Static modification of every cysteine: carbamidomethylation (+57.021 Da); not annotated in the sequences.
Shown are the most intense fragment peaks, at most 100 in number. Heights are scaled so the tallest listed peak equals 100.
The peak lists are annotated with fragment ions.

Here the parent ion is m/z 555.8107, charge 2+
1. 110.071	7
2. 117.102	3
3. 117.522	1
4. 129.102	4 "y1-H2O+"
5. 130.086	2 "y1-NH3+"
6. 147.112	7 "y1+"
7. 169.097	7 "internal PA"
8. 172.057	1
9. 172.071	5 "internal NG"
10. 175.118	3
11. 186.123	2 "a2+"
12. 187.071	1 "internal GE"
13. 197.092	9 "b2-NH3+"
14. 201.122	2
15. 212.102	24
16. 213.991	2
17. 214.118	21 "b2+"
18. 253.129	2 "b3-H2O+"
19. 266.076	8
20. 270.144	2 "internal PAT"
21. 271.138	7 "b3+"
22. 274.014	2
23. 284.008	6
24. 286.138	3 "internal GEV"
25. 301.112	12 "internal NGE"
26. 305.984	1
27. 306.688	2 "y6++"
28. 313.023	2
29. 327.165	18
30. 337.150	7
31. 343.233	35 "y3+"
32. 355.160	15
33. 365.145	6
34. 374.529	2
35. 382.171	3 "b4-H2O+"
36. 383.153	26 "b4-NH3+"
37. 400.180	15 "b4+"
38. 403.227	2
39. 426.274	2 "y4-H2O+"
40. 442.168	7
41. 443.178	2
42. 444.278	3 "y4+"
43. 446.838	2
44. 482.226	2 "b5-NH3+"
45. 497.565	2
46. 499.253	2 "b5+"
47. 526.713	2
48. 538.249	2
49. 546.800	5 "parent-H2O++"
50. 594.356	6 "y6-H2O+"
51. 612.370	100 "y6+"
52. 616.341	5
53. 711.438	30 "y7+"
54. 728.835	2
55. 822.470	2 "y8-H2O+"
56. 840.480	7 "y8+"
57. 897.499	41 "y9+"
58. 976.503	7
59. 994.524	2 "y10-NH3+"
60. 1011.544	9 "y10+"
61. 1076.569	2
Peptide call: VNGEVPATPVK (firm)
Chemical formula: C49H83N13O16; Calculated mass: 1109.6081 Da; Bond coverage: 8 of 10; Protein: RELT-like protein 1 (RELL1, Q8IUW5); Residues: 254-264; Neutral mass: 1109.607 Da; Order taken from the database: P6-A7, P9-V10

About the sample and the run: The sample material stems from Homo sapiens. The spectra were recorded with HCD fragmentation.